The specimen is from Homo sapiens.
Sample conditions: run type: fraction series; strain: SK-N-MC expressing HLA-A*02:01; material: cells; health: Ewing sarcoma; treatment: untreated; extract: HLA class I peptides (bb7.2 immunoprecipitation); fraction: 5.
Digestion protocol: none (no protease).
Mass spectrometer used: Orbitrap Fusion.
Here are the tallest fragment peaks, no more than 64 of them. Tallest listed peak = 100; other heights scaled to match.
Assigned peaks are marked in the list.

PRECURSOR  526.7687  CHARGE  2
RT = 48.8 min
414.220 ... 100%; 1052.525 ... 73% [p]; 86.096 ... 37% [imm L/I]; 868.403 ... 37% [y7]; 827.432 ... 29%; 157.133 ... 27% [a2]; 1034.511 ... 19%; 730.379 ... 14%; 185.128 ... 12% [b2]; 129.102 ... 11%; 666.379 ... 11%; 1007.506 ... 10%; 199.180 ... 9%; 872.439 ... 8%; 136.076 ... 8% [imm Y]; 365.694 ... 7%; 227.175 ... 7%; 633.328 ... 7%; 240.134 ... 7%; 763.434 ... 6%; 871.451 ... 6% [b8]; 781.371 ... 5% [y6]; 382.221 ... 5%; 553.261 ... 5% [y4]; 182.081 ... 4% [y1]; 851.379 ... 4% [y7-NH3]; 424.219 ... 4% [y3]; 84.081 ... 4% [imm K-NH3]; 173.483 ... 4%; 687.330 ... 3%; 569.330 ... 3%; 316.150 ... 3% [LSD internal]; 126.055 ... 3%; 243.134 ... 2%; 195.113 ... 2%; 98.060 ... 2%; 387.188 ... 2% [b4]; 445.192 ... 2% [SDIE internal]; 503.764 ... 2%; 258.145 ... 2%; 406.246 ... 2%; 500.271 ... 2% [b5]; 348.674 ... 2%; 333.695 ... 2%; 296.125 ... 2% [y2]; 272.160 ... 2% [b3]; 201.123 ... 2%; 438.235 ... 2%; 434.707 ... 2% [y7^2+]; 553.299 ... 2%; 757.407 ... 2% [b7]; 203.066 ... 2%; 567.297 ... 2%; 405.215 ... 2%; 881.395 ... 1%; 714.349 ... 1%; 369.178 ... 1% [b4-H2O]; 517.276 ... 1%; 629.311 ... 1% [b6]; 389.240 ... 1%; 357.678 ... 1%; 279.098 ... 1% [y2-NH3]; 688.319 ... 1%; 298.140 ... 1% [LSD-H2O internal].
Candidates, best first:
1. ALSDIEKNY	99%
Modifications: none | Source protein: Serine/threonine-protein kinase Nek2 (NEK2, P51955) | Protein positions: 426-434 | Species: Homo sapiens
Looks chimeric with: LLPPPM[Oxidation]KEL, charge 2, m/z 527.31; its peaks: b2 227.175, y3 389.240, y5 633.328, y6 730.379, y7 827.432